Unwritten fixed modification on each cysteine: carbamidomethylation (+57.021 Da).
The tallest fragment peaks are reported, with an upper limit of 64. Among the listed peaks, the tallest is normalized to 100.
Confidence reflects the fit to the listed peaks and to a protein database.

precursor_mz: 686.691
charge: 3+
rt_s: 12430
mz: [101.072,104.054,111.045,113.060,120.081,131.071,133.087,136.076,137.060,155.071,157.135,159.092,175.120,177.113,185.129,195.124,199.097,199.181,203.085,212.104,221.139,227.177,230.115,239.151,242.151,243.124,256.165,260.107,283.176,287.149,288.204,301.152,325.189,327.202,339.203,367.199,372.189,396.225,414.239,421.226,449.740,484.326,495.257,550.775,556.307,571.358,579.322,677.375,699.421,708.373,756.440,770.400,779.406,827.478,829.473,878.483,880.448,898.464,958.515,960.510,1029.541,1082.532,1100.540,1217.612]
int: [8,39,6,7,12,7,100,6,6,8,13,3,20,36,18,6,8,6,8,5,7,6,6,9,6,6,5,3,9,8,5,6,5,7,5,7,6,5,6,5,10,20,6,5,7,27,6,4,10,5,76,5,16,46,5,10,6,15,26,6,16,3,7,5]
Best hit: LAASAAAVDAGMAMAGQSPVLR 99%
Modifications: none; Calculated monoisotopic mass: 2057.0398 Da; Protein: Polypyrimidine tract-binding protein 1 (PTBP1, P26599); Taxon: Homo sapiens; Residues the ladder does not order: L1-A2, S4-A5, V8-D9, P19-V20
Fragment ions: y7 at 756.440 | y8 at 827.478 | imm M at 104.054 | y5 at 571.358 | y9 at 958.515 | y1 at 175.120 | y4 at 484.326 | b2 at 185.129 | y10 at 1029.541 | b11 at 898.464 | a2 at 157.135 | y6 at 699.421 | internal MA at 203.085 | imm Q at 101.072 | b7 at 556.307 | b13 at 1100.540 | internal AAS at 230.115 | internal AAV at 242.151 | b11-H2O at 880.448 | b5 at 414.239 | internal AASA at 301.152 | b9 at 770.400 | b4-H2O at 325.189 | y2 at 288.204 | b5-H2O at 396.225 | y12 at 1217.612 | b3 at 256.165 | internal AAS-H2O at 212.104 | b13-H2O at 1082.532 | internal AGM at 260.107

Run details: Biological source: Homo sapiens. Sample details: material: colorectal tissue, microdissected cells (FFPE); clinical group: cancer. Fragmentation type: HCD.